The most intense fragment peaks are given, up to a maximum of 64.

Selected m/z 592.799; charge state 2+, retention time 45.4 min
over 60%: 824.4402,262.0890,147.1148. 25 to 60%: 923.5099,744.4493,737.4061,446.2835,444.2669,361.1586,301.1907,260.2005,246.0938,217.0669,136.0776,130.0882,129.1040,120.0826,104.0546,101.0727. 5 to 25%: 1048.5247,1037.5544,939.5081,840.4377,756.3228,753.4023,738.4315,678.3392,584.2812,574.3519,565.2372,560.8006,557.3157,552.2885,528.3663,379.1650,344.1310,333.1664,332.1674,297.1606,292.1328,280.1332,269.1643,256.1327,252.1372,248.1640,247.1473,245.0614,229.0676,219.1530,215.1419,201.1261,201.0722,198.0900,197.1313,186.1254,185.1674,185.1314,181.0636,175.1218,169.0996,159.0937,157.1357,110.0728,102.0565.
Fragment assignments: [(147.1148, "y1 +K"), (260.2005, "y2 +L"), (446.2835, "y3 +W"), (737.4061, "y5 +YQ"), (824.4402, "y6 +S"), (923.5099, "y7 +V"), (1037.5544, "y8 +N"), (262.0890, "b2 +M[+15.9949]N"), (361.1586, "b3 +V"), (129.1040, "y1-H2O"), (130.0882, "y1-NH3"), (557.3157, "y4-NH3"), (198.0900, "b2-CH4SO"), (245.0614, "b2-NH3"), (297.1606, "b3-CH4SO"), (344.1310, "b3-NH3"), (333.1664, "a3"), (560.8006, "precursor-CH4SO²⁺"), (584.2812, "precursor-NH3²⁺"), (292.1328, "internal-YQ"), (379.1650, "internal-SYQ"), (101.0727, "imm Q"), (104.0546, "imm M"), (136.0776, "imm Y"), (159.0937, "imm W")]
Candidates, best first:
- M[+15.9949]NVSYQWLK, 99%
Mods: oxidation on M1
Elemental formula: C54H81N13O15S
Calculated mass: 1183.5696 Da
Bond coverage: 7 of 8
Protein: Phenylalanine--tRNA ligase beta subunit (pheT, A0AAW9K3W0)
Location: 1-9
Protein's organism: Carnobacterium maltaromaticum
Precursor neutral mass: 1183.583 Da
Stretches of unproven order: Y5-Q6

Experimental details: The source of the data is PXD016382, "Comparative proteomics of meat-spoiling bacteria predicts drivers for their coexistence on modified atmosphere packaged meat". Experimental condition: material: bacterial cells; medium: meat simulation medium; time: exponential growth phase. Enzyme: trypsin. Fragmentation by HCD; spectra measured on Q Exactive HF-X.